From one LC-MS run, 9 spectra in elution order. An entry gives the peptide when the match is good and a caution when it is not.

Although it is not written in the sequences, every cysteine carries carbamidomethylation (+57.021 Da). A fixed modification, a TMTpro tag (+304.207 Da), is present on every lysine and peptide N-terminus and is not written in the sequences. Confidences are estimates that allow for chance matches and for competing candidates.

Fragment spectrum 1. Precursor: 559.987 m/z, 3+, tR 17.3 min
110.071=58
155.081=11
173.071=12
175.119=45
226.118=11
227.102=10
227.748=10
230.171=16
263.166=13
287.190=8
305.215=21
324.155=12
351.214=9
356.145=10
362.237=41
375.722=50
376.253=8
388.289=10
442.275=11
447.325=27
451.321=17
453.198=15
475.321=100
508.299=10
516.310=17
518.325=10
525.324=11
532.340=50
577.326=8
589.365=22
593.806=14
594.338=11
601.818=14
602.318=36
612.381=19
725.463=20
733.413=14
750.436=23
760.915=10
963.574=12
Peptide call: GIPPEEPGAPPRR picked at isotope +1 [likely]
Marked peaks:
175.119,y1
525.324,y4
263.166,y4++
750.436,y7
375.722,y7++
601.818,y11++
362.237,b1
475.321,b2
508.299,y4-NH3
733.413,y7-NH3
447.325,a2
155.081,int(PG)
226.118,int(PGA)
227.102,int(PE)
324.155,int(PPE)
351.214,int(PPR)
356.145,int(PEE)
453.198,int(PPEE)
305.215,intact tag
602.318,y11++ iso1

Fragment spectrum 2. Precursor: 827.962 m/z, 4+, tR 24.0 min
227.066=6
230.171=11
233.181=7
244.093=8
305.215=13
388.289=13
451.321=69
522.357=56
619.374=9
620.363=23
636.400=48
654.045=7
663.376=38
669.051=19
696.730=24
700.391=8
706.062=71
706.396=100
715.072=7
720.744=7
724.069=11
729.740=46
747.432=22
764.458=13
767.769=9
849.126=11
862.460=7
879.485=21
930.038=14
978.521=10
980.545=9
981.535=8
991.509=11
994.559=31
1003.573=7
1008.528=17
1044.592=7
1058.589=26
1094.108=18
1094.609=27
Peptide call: KKEENSTEEQALEDQNAK picked at isotope +1 [near certain]
Marked peaks:
451.321,y1
522.357,y2
636.400,y3
764.458,y4
879.485,y5
1008.528,y6
930.038,b8++
620.363,b8+++
994.559,b9++
663.376,b9+++
1058.589,b10++
706.062,b10+++
1094.108,b11++
729.740,b11+++
619.374,y3-NH3
747.432,y4-NH3
862.460,y5-NH3
991.509,y6-NH3
244.093,int(EN)
305.215,intact tag
706.396,b10+++ iso1
1094.609,b11++ iso1

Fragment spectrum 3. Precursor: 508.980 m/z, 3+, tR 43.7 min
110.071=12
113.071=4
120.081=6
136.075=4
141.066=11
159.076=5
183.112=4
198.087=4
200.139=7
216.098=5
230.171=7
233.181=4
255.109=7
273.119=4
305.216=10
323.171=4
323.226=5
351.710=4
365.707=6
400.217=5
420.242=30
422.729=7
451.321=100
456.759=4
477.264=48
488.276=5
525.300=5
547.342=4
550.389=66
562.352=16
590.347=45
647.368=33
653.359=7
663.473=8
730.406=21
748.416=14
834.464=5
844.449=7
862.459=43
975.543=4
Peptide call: N(+0.98)GIGTNLVK [near certain]
Marked peaks:
451.321,y1
550.389,y2
663.473,y3
420.242,b1
477.264,b2
590.347,b3
647.368,b4
748.416,b5
862.459,b6
975.543,b7
730.406,b5-H2O
844.449,b6-H2O
562.352,a3
834.464,a6
141.066,int(GT-H2O)
159.076,int(GT)
198.087,int(TN-H2O)
216.098,int(TN)
255.109,int(GTN-H2O)
273.119,int(GTN)
305.216,intact tag

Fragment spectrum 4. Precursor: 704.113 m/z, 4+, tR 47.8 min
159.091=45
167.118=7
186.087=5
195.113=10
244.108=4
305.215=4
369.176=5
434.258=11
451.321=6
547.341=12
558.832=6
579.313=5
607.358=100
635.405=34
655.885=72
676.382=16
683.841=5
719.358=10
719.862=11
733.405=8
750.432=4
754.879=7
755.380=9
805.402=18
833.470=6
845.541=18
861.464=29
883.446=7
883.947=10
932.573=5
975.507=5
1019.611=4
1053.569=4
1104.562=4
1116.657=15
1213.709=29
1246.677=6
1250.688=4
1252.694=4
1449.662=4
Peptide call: EIEGQWGVTAAEEEEENKR picked at isotope +1 [near certain]
Marked peaks:
683.841,y8++
719.358,y9++
754.879,y10++
805.402,y11++
883.446,y13++
434.258,b1
547.341,b2
676.382,b3
733.405,b4
861.464,b5
1104.562,b7
833.470,a5
159.091,imm W
305.215,intact tag
719.862,y9++ iso1
755.380,y10++ iso1
883.947,y13++ iso1

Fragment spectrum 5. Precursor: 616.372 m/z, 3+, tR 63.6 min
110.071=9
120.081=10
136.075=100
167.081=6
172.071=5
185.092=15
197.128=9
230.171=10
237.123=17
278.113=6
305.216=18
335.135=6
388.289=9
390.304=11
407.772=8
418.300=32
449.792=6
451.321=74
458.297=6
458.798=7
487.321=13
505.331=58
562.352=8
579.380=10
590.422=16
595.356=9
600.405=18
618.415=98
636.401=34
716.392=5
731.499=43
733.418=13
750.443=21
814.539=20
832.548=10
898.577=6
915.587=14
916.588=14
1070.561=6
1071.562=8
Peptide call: ISILTTYNGQK picked at isotope +1 [near certain]
Marked peaks:
451.321,y1
579.380,y2
636.401,y3
750.443,y4
418.300,b1
505.331,b2
618.415,b3
731.499,b4
832.548,b5
562.352,y2-NH3
733.418,y4-NH3
487.321,b2-H2O
600.405,b3-H2O
814.539,b5-H2O
915.587,b6-H2O
390.304,a1
590.422,a3
172.071,int(NG)
278.113,int(YN)
335.135,int(YNG)
136.075,imm Y
305.216,intact tag
916.588,b6-H2O iso1

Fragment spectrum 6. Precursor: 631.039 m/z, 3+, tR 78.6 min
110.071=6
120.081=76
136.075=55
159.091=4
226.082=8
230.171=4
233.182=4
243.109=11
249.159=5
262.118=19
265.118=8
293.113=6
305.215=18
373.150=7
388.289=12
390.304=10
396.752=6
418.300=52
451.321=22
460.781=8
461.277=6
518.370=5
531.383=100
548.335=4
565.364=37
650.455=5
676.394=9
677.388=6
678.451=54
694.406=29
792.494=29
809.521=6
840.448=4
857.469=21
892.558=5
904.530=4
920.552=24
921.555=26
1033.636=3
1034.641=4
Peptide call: ILFNQLYENK picked at isotope +1 [near certain]
Marked peaks:
451.321,y1
565.364,y2
694.406,y3
857.469,y4
418.300,b1
531.383,b2
678.451,b3
792.494,b4
920.552,b5
1033.636,b6
548.335,y2-NH3
676.394,y3-H2O
840.448,y4-NH3
390.304,a1
650.455,a3
892.558,a5
243.109,int(NQ)
262.118,int(FN)
265.118,int(YE-CO)
293.113,int(YE)
120.081,imm F
136.075,imm Y
305.215,intact tag
921.555,b5 iso1
1034.641,b6 iso1

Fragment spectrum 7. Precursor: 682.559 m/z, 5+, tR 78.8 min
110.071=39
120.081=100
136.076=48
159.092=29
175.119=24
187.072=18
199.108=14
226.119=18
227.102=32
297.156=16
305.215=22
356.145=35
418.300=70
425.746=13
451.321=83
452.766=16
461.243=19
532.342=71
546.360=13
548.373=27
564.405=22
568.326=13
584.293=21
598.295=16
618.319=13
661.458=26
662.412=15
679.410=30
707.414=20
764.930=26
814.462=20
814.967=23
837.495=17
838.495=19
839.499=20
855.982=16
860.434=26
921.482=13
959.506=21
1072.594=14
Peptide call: LNFNGEGEPEELM(+15.99)VDNWRPAQPLK picked at isotope +1 [very likely]
Marked peaks:
451.321,y1
564.405,y2
661.458,y3
707.414,y9++
764.930,y10++
814.462,y11++
418.300,b1
532.342,b2
679.410,b3
187.072,int(GE)
199.108,int(EP-CO)
226.119,int(QP)
227.102,int(EP)
297.156,int(PAQ)
356.145,int(EPE)
120.081,imm F
159.092,imm W
305.215,intact tag
814.967,y11++ iso1

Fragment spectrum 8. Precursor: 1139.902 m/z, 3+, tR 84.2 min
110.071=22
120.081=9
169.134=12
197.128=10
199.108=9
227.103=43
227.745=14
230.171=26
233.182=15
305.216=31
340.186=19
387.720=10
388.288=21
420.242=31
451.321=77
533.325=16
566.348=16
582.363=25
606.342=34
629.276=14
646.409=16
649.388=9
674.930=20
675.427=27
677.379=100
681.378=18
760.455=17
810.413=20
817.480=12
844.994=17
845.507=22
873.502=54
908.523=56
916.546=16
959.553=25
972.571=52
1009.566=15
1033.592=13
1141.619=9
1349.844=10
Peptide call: ETAAPVVPELSSDIDSSNFDDIEDDK picked at isotope +1 [very likely]
Marked peaks:
451.321,y1
566.348,y2
681.378,y3
810.413,y4
606.342,b3
677.379,b4
873.502,b6
972.571,b7
649.388,a4
845.507,a6
340.186,int(PEL)
629.276,int(PELSSD)
120.081,imm F
305.216,intact tag

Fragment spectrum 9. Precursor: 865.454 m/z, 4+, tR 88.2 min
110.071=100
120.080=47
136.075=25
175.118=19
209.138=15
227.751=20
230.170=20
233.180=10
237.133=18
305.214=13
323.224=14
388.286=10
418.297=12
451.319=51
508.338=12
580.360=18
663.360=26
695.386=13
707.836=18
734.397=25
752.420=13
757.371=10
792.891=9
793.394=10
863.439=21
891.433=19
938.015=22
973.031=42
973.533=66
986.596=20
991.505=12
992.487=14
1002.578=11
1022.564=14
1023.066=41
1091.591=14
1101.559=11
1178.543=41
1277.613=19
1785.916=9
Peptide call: EASAAEEADVHVAVVVRPGN(+0.98)AGLTDDEK [likely]; or EASAAEEADVHVAVVVRPGNAGLTDDEK picked at isotope +1 [long shot]
The extra dalton could be deamidation or an isotope peak.
Marked peaks under the best match:
451.319,y1
580.360,y2
695.386,y3
938.015,y15++
973.533,y16++
1023.066,y17++
1091.591,y18++
663.360,b4
734.397,b5
863.439,b6
992.487,b7
1178.543,b9
1277.613,b10
707.836,b11++
757.371,b12++
792.891,b13++
793.394,y4-NH3
209.138,int(VH-CO)
237.133,int(VH)
110.071,imm H
305.214,intact tag

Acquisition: The sample is from Homo sapiens. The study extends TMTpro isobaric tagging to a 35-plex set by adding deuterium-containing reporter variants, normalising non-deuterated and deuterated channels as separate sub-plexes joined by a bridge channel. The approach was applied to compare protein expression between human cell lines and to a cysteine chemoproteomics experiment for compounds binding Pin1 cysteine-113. Cleavage enzyme: trypsin. Fragmentation by HCD.